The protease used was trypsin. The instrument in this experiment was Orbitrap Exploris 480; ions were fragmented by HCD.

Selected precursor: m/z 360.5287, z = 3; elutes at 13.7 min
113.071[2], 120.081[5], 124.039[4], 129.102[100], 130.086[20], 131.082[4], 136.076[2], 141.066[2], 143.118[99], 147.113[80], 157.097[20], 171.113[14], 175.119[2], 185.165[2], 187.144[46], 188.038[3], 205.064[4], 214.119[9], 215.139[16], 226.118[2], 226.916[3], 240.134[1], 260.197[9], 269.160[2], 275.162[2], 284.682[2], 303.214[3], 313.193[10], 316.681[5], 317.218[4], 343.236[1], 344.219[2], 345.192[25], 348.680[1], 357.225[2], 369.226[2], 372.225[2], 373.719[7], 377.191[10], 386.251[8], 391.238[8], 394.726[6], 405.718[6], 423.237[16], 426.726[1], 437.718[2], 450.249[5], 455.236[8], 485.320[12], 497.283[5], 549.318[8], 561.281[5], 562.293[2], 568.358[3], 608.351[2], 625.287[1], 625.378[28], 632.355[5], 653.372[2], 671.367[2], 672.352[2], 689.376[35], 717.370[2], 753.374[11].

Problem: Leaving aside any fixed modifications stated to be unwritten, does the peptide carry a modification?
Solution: Yes. Modification list: oxidation on M6 and oxidation on M8.

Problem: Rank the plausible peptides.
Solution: AVGVGM[Oxidation]VM[Oxidation]RK (99%)

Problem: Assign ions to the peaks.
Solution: y1+ (147.113), y2+ (303.214), y3+ (450.249), y4+ (549.318), y4++ (275.162), y5++ (348.680), y6+ (753.374), y6++ (377.191), y7++ (426.726), y8++ (455.236), b2+ (171.113), y1-H2O+ (129.102), y1-NH3+ (130.086), y3-CH4SO+ (386.251), y4-CH4SO+ (485.320), y5-CH4SO+ (632.355), y5-CH4SO++ (316.681), y6-CH4SO+ (689.376), y6-CH4SO++ (345.192), y7-CH4SO++ (394.726), y8-CH4SO++ (423.237), a2+ (143.118), internal-GVG (214.119)

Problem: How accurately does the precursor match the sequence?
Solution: Using the theoretical m/z of 360.5282, one obtains an error of +1.4 ppm.